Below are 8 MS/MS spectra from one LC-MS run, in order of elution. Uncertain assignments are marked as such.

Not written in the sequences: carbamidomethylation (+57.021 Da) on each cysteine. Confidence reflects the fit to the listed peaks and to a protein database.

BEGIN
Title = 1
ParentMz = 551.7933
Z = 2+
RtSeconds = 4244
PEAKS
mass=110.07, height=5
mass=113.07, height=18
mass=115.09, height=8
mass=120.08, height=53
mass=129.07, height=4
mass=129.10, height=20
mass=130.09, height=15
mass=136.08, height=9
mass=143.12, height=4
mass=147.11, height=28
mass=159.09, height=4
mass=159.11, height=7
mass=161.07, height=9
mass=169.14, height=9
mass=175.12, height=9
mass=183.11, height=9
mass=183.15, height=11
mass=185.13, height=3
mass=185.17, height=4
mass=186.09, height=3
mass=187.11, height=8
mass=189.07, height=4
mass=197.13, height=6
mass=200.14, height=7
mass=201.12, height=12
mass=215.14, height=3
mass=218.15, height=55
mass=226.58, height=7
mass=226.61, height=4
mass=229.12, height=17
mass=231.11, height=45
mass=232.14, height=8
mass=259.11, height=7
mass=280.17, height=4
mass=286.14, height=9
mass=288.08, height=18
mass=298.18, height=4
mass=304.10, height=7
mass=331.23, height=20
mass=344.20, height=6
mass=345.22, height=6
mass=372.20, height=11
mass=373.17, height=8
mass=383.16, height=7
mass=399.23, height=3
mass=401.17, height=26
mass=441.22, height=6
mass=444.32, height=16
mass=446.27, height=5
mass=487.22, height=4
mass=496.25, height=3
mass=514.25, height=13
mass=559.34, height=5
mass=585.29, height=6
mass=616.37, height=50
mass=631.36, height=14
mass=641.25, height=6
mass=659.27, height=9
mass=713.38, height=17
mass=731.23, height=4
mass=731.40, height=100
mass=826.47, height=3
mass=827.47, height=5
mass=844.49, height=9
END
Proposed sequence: EFLN[-17.0265]GDLIAK, likely
Peak annotations: y1 147.11, y2 218.15, y3 331.23, y4 444.32, y6 616.37, y7 713.38, y8 826.47, b4 487.22, b6 659.27, y1-H2O 129.10, y1-NH3 130.09, y2-H2O 200.14, y2-NH3 201.12, b2-H2O 259.11, b3-H2O 372.20, internal-GDL 286.14, internal-LN[-17.0265]GD 383.16, internal-GDLI 399.23, imm(F) 120.08

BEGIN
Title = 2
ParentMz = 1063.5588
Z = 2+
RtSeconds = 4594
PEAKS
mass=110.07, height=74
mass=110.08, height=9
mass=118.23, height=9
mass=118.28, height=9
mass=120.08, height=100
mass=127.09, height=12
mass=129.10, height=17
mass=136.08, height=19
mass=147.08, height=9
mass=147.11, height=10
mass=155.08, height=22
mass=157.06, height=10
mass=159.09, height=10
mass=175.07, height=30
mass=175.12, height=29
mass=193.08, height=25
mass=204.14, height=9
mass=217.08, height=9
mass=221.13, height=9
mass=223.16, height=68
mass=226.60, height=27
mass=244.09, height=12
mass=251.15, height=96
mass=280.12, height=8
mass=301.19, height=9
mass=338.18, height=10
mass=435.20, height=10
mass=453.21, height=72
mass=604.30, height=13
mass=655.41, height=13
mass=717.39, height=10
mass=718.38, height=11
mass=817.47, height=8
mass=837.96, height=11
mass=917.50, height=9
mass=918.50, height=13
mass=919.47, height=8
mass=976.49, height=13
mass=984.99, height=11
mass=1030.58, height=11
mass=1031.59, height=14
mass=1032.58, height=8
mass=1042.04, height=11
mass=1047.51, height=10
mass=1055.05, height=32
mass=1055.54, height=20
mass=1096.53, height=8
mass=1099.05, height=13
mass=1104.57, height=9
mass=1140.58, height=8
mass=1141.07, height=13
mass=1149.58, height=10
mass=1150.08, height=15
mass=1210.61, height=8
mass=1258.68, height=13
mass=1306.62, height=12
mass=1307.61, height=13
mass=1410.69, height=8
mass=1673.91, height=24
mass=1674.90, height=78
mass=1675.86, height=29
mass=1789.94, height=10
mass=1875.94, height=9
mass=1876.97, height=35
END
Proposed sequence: HLSDPFGNN[+0.9840]LLTVIAGTAER, toss-up; alternatively HLSDPFGNNLLTVIAGTAER selected as M+1, long shot
Deamidation and a 13C precursor both add about 1 Da.
Peak annotations for the first candidate: y1 175.12, y6 604.30, y7 717.39, y9 917.50, y10 1030.58, y12 1258.68, y16 1673.91, y18 1875.94, b2 251.15, b3 338.18, b4 453.21, b19++ 976.49, b4-H2O 435.20, a2 223.16, parent-NH3++ 1055.05, imm(H) 110.07, imm(F) 120.08, y10 13C 1031.59

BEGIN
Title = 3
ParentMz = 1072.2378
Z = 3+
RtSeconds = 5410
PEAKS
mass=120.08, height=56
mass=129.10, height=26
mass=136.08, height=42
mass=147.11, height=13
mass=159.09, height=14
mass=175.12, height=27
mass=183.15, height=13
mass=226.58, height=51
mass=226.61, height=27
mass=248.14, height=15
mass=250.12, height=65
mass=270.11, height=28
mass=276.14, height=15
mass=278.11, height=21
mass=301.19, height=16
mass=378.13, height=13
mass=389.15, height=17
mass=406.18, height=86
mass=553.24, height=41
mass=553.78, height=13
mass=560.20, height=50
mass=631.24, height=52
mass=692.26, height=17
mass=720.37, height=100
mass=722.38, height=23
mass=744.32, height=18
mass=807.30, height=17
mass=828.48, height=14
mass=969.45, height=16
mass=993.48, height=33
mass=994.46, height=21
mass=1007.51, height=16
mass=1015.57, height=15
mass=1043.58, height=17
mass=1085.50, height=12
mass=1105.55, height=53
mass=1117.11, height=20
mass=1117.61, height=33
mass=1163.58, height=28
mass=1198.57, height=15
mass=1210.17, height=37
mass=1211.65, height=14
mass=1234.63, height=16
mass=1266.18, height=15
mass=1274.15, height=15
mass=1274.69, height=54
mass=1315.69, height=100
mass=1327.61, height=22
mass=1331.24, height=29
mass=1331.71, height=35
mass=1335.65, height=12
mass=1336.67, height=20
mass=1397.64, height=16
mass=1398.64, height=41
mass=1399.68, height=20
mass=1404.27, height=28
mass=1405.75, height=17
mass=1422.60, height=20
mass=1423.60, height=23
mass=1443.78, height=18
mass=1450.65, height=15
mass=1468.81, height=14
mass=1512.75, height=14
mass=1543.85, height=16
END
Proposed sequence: NYQFLQSVFTIDTLVKPLPPSMAFNVSR selected as M+2, likely; alternatively NYQFLQ[+0.9840]SVFTIDTLVKPLPPSMAFNVSR selected as M+1, long shot
Deamidation and a 13C precursor both add about 1 Da.
Peak annotations for the first candidate: y1 175.12, y10 1105.55, y12 1315.69, y13 1443.78, y15++ 828.48, y19++ 1043.58, y20++ 1117.11, y22++ 1210.17, y25++ 1404.27, b2 278.11, b3 406.18, b4 553.24, b3-NH3 389.15, a2 250.12, imm(F) 120.08, imm(Y) 136.08, y20++ 13C 1117.61

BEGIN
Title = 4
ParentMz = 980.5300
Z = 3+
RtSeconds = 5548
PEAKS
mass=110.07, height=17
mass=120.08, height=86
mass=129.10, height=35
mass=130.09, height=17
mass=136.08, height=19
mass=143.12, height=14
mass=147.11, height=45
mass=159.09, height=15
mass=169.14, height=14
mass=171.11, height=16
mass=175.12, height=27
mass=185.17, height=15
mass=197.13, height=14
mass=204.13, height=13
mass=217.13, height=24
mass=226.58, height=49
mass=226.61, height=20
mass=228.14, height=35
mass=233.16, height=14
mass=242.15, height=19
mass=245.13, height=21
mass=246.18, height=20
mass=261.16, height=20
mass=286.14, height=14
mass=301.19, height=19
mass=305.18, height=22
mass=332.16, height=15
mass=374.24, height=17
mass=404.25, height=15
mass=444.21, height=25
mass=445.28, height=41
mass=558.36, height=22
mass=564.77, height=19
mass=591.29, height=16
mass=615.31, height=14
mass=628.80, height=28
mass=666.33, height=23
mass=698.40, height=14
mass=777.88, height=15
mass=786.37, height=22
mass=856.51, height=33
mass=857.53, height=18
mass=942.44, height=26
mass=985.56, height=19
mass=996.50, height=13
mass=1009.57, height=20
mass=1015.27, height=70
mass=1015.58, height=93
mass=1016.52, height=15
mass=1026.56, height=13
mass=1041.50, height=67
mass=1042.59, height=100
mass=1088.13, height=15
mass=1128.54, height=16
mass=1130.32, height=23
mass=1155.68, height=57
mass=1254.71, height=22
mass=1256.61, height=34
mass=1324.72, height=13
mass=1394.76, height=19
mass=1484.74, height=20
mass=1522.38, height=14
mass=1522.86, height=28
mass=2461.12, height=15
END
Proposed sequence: DATQHIFEVSAGLDSLVLGEGQILAQVK selected as M+1, near certain
Peak annotations: y1 147.11, y2 246.18, y3 374.24, y4 445.28, y5 558.36, y8 856.51, y9 985.56, y10 1042.59, y11 1155.68, b6 666.33, b8 942.44, b9 1041.50, b10 1128.54, b10++ 564.77, b12 1256.61, b12++ 628.80, b15++ 786.37, y1-H2O 129.10, y1-NH3 130.09, b11-H2O++ 591.29, internal-GL-CO 143.12, internal-GL 171.11, internal-QV 228.14, internal-IF-CO 233.16, internal-QI 242.15, internal-IF 261.16, internal-GLD 286.14, imm(H) 110.07, imm(F) 120.08

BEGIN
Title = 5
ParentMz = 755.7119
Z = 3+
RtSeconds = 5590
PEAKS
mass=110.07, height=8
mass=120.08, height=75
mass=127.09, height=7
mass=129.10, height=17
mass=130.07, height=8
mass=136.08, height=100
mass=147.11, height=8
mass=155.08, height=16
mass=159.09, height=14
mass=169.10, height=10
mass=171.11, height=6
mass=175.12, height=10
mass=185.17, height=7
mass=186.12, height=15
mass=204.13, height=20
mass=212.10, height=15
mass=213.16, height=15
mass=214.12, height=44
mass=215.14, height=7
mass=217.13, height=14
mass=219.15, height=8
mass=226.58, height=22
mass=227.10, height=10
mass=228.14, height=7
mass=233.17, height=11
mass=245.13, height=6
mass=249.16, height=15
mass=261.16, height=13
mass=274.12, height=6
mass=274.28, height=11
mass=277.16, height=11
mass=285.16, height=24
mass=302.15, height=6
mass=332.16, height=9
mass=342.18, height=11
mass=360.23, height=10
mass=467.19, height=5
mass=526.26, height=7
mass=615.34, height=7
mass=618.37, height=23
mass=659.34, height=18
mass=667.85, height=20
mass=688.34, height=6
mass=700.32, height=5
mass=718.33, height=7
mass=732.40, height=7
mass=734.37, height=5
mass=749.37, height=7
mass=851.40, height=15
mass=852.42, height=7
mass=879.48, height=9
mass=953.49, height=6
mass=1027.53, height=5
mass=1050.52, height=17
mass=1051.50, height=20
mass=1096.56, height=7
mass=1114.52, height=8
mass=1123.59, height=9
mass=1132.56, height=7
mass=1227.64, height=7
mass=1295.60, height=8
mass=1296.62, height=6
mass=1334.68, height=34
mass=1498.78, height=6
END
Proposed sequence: [+43.0058]-GLAGSGNPAYPGGPFFNPLGFGK, very likely
Protein's organism: Arabidopsis thaliana
Peak annotations: y1 147.11, y2 204.13, y5++ 261.16, y6 618.37, y7 732.40, y8 879.48, y10 1123.59, y13 1334.68, y13++ 667.85, y14++ 749.37, b2 214.12, b3 285.16, b4 342.18, y1-H2O 129.10, y13-NH3++ 659.34, a2 186.12, internal-PG-CO 127.09, internal-PG 155.08, internal-PA 169.10, internal-LG 171.11, internal-NP 212.10, internal-PF-CO 217.13, internal-PF 245.13, internal-GPF 302.15, internal-PAY 332.16, imm(F) 120.08, imm(Y) 136.08

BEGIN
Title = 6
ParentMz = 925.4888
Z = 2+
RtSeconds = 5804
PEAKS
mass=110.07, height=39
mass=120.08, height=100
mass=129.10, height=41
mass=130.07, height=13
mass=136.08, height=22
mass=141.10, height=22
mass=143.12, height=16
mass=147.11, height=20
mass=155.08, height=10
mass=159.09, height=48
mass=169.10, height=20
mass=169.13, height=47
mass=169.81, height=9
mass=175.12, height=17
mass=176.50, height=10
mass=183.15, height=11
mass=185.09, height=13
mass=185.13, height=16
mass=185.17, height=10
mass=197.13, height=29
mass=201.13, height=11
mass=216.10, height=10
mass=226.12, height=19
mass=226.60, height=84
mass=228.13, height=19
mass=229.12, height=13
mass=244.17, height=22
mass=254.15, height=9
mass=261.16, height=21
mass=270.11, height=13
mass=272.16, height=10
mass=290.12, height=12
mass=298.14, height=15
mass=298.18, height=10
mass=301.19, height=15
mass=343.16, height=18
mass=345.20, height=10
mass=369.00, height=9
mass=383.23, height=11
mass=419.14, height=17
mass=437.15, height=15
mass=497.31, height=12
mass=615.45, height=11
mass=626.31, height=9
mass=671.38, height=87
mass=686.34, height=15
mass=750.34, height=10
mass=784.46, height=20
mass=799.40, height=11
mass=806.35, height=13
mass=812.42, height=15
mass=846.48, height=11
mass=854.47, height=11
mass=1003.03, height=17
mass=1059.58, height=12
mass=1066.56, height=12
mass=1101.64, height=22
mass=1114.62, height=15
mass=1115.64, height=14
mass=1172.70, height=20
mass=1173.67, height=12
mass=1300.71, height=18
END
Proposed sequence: W[+31.9898]AM[+15.9949]LGAAGFIIPEALNK, very likely
Peak annotations: y1 147.11, y2 261.16, y6 671.38, y7 784.46, y10 1101.64, y13 1300.71, b2 290.12, b3 437.15, b8 806.35, y1-H2O 129.10, b3-H2O 419.14, internal-PEA 298.14, imm(F) 120.08, imm(W) 159.09

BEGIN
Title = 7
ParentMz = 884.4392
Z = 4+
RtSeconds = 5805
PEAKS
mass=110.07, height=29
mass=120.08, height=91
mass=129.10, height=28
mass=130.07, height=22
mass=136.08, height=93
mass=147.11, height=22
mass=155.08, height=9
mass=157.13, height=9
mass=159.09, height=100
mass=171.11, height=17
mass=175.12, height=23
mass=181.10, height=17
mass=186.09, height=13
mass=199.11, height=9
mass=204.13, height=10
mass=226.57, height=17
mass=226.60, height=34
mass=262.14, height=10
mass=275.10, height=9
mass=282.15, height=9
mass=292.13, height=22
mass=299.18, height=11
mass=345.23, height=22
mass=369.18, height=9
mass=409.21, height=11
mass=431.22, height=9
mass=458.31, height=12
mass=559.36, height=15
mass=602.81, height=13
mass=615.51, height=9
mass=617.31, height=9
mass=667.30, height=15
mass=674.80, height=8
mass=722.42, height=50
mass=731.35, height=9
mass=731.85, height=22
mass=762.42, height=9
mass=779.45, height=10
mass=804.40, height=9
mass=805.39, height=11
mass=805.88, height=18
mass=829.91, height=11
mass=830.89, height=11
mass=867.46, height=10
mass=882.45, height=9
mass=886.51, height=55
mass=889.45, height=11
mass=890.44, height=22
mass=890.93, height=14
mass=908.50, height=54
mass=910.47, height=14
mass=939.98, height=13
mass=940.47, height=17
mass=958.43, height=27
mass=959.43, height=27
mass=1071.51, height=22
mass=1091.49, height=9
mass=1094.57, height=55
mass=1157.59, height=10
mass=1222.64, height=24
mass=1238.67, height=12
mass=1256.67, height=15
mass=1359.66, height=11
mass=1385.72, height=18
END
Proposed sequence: HDDYKFN[+0.9840]GLAWLFLGVPTTSSLLYQEEFDK, likely
Peak annotations: y1 147.11, y2 262.14, y3 409.21, y5 667.30, y7 958.43, y8 1071.51, y21++ 1222.64, b9 1091.49, b11++ 674.80, b12++ 731.35, y1-H2O 129.10, imm(H) 110.07, imm(F) 120.08, imm(Y) 136.08, imm(W) 159.09, y7 13C 959.43

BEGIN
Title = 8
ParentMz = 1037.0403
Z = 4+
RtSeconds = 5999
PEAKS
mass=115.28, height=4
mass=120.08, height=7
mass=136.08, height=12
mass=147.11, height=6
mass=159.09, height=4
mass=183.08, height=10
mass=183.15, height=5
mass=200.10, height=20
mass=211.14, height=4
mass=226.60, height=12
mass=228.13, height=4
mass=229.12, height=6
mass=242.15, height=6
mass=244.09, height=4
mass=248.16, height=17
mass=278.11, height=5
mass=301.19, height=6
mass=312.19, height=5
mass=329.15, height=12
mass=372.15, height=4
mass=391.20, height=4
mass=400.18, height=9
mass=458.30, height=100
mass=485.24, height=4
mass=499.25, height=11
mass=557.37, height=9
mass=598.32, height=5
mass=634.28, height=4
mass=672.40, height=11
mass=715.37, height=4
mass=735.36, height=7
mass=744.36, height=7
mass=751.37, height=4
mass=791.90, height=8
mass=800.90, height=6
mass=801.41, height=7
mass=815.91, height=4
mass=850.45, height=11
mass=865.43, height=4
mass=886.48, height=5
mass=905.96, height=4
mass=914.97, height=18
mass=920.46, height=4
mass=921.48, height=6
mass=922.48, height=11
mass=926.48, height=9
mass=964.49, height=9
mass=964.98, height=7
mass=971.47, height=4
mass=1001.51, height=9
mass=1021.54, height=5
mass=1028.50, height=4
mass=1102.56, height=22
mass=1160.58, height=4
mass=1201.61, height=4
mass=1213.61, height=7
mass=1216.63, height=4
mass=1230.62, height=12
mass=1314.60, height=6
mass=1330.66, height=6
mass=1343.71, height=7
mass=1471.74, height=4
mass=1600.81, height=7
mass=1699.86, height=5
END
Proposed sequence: AQEAVVN[+0.9840]GRPFSETLVEVLYNINEQLQTDDVDVPLTK, very likely
Peak annotations: y1 147.11, y2 248.16, y4 458.30, y5 557.37, y6 672.40, y8 886.48, y9 1001.51, y10 1102.56, y11 1230.62, y12 1343.71, b2 200.10, b3 329.15, b4 400.18, b5 499.25, b6 598.32, b9 926.48, b14++ 744.36, b15 1600.81, b15++ 800.90, b16 1699.86, b16++ 850.45, b17++ 914.97, b18++ 964.49, y11-NH3 1213.61, b2-NH3 183.08, b14-H2O++ 735.36, b15-H2O++ 791.90, b17-H2O++ 905.96, internal-PL-CO 183.15, internal-PL 211.14, internal-NI 228.13, internal-VE 229.12, internal-QL 242.15, internal-NE 244.09, internal-YN 278.11, internal-PLT 312.19, internal-NEQ 372.15, internal-LYN 391.20, internal-INEQ 485.24, imm(F) 120.08, imm(Y) 136.08

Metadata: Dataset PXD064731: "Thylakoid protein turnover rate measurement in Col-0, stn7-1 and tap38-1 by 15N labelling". The sample was prepared from Arabidopsis thaliana. Sample details: strain: Col-0; genotype: wild type; treatment: 15N metabolic labelling. enzyme=trypsin. Which instrument and fragmentation? Orbitrap Exploris 240 and HCD.